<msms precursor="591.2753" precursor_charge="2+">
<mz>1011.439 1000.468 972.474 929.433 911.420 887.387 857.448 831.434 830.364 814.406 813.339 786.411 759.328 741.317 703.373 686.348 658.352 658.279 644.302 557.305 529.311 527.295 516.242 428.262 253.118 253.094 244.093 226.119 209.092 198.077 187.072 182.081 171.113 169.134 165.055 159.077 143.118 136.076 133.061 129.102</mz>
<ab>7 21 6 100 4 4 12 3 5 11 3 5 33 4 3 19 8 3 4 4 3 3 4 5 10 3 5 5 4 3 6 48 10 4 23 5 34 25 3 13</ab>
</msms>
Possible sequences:
#1 GITREEQDAY (high, 99%)
Molecular formula: C49H76N14O20
Monoisotopic mass: 1180.5360 Da
Error: +0.0 ppm
Matched intensity: 71%
Backbone bonds with an ion: 7 of 9
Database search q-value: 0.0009
From protein: Acetyl-CoA C-acetyltransferase (CELE_T02G5.7, Q22101)
Species: Caenorhabditis elegans
Order not shown by the fragments: G1-I2, T3-R4
Assigned peaks: {"136.08": "imm(Y)", "143.12": "a2", "159.08": "int DA-CO", "171.11": "b2", "182.08": "y1", "187.07": "int DA", "244.09": "int QD", "253.12": "y2", "428.26": "b4", "516.24": "int TREE", "529.31": "a5", "557.31": "b5", "658.35": "a6", "686.35": "b6", "786.41": "a7", "814.41": "b7", "911.42": "b8-H2O", "929.43": "b8", "972.47": "a9", "1000.47": "b9", "1011.44": "y8"}

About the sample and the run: The sample was sourced from Caenorhabditis elegans. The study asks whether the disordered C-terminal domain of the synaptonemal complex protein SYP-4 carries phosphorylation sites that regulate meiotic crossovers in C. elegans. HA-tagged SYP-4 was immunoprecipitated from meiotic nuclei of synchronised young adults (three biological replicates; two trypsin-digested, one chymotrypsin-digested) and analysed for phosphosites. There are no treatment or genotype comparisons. Sample details: strain: syp-4::ha(ie29); gfp::cosa-1(meIs8); genotype: HA-tagged SYP-4, GFP-tagged COSA-1; material: meiotic nuclei from germline; time: young adult (48 hours after L1); medium: peptone-enriched nematode growth medium with E. coli OP50; treatment: bait: anti-HA antibody (SYP-4::HA); extract: anti-HA immunoprecipitation, in-gel digestion. The digesting enzyme was chymotrypsin.